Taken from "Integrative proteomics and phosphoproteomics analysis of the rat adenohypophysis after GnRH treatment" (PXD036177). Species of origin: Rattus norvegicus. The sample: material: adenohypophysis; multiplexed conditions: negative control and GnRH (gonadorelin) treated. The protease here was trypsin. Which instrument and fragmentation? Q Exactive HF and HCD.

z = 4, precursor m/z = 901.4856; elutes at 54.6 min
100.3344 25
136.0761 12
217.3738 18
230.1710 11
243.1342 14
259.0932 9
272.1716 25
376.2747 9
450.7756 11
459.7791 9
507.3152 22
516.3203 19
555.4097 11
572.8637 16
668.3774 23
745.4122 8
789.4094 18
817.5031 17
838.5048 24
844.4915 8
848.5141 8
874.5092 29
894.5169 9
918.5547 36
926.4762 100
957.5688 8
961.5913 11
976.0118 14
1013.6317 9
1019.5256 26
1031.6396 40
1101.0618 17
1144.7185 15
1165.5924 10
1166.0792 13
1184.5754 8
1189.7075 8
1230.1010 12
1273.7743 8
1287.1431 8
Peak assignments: y2 272.1716 | y6 668.3774 | y8 926.4762 | y15^2 976.0118 | y16^2 1019.5256 | y17^2 1101.0618 | y18^2 1165.5924 | y19^2 1230.1010 | b3 555.4097 | b5 817.5031 | b6 918.5547 | b7 1031.6396 | b8 1144.7185 | b9 1273.7743 | b7-H2O 1013.6317 | internal LE 243.1342 | internal EE 259.0932 | imm. Y 136.0761 | intact tag 230.1710
Suggested sequence: [TMT6plex]-IVLFDTLLEEYSVPNK[TMT6plex]DNQEEPGLEPR
Posterior probability: 90%
Other contenders: none close
Modified residues: a TMT 6/10/11-plex tag on the N-terminus and a TMT 6/10/11-plex tag on K16
Chemical formula: C156[13C]8H258N36[15N]2O52
Calculated monoisotopic mass: 3601.8921 Da
Precursor mass error: +5.9 ppm
Explained intensity: 59%
Backbone bonds with an ion: 12 of 26
From protein: CAAX prenyl protease (Zmpste24, A6IS04)
Residues: 277-303
Precursor neutral mass: 3601.913 Da
Order taken from the database: I1-L3, F4-D5, V13-Q19, P22-E25, P26-R27